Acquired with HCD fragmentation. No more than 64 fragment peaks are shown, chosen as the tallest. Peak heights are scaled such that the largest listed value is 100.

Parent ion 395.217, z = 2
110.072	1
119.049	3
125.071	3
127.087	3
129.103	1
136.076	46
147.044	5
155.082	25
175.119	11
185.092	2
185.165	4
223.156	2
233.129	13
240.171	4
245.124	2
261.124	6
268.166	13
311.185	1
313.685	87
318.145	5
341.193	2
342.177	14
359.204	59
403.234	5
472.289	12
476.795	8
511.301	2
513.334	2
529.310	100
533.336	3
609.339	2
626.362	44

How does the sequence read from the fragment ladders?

The uncharged mass of the precursor at m/z 395.217 (2+) is 788.419 Da.

y ladder (C-terminus first), start = water + proton (19.018):
y1 175.119: +156.101 = R
y3 359.204: +184.085 = tentatively P + S, order unknown
y4 472.289: +113.085 = L/I
y5 529.310: +57.021 = G
y6 626.362: +97.052 = P
From the final y ion to the full peptide (MH+): 163.06 = Y

b series from the N-terminal end, starting value H+ (1.007):
b2 261.124: +260.117 = tentatively L/I + M(+15.99), or P + Y, order unknown
b3 318.145: +57.021 = G

Reading, N- to C-terminus: YPGL<184.085>R (unresolved stretches are given as masses). Leu and Ile weigh the same, so both are written L.

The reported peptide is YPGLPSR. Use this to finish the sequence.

184.085 Da is PS, whose residues add up to 184.085.
Its calculated mass is 788.418 Da, and the precursor gives 788.419.

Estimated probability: 99%
Peak labels: 175.119: y1, 359.204: y3, 472.289: y4, 529.310: y5, 626.362: y6, 313.685: y6(2+), 261.124: b2, 318.145: b3, 245.124: y2-NH3, 341.193: y3-H2O, 342.177: y3-NH3, 511.301: y5-H2O, 609.339: y6-NH3, 233.129: a2, 127.087: internal PG-CO, 155.082: internal PG, 185.092: internal PS, 268.166: internal PGL, 136.076: imm Y